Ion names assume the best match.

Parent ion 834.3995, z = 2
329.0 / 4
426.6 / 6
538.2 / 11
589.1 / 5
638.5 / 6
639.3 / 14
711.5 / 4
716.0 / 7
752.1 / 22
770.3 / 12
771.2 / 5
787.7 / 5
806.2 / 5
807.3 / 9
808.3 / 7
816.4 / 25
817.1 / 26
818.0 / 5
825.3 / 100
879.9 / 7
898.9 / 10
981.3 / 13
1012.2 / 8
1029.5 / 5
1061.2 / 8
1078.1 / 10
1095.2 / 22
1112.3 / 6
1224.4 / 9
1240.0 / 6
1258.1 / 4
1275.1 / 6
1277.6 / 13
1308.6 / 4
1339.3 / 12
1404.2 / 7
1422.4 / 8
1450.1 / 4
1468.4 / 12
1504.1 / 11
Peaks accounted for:
- 329.0: b3
- 538.2: y4
- 639.3: y5
- 752.1: y6
- 770.3: y13^2+ or b7-18
- 825.3: parent-18^2+
- 981.3: y8
- 1012.2: b9-17
- 1095.2: y9
- 1112.3: b10-18
- 1224.4: y10
- 1275.1: b11-18
- 1339.3: y11
- 1404.2: b12-18
- 1422.4: b12
- 1468.4: y12
Best hit: QAEDENTQLTYEVK (prob. 99%)
Formula: C70H110N18O29
Calculated mass: 1666.7686 Da
Precursor mass error: +9.5 ppm
Bond coverage: 9 of 13
Protein: Cell division protein DivIC (C8U37_10342, A0A2T5IPB6)
Protein's organism: Trichococcus patagoniensis
Order taken from the database: Q1-A2, T7-Q8, Y11-E12, V13-K14

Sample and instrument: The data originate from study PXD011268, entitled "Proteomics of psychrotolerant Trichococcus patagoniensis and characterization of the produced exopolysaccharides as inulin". Sample from Trichococcus patagoniensis. Sample details: strain: DSM 18806T; material: cells; treatment: growth at 0 °C; extract: French press lysate, in-gel tryptic digest; fraction: gel slice d. Protein cleavage by trypsin. Instrument = LTQ Orbitrap; fragmentation = CID. Fragments were measured at unit resolution, so match them within 0.5 m/z.